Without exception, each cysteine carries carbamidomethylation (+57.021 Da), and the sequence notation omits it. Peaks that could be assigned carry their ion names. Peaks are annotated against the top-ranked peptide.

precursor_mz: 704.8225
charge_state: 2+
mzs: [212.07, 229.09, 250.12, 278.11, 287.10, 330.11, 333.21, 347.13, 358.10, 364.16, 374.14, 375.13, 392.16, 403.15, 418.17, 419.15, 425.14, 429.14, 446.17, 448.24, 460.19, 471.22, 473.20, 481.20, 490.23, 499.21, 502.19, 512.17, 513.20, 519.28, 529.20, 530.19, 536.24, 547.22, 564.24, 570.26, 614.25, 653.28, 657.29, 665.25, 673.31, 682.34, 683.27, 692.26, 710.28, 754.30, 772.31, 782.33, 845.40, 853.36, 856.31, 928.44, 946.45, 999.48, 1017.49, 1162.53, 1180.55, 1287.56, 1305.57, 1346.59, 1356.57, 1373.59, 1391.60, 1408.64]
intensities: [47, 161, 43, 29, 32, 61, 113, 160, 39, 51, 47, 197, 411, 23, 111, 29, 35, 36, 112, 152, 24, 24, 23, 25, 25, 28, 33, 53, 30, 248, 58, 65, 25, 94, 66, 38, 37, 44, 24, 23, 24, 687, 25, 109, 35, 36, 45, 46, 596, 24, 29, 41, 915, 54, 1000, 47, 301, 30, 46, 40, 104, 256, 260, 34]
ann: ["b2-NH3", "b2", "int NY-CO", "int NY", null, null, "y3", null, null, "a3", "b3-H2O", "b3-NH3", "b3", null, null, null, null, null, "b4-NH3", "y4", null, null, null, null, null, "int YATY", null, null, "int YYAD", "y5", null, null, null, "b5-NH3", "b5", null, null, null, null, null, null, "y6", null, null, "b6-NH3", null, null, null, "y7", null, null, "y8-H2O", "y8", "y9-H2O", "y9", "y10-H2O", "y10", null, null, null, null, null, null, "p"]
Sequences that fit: {"NNYATYYADSVK": "99%"}
Precursor mass error: -0.2 ppm
Backbone bonds with an ion: 8 of 11
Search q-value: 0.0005
Peptide ends: one end was not made by the enzyme
Stretches of unproven order: S10-K12

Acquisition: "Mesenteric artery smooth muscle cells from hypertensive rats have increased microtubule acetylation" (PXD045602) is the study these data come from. Taxon: Rattus norvegicus. The sample: material: mesenteric artery; extract: anti-acetylated tubulin immunoprecipitation, trypsin and Glu-C digest. enzyme=trypsin. Data were collected on timsTOF Pro. Where isotope peaks gave a fragment's charge, it was converted to its singly charged m/z.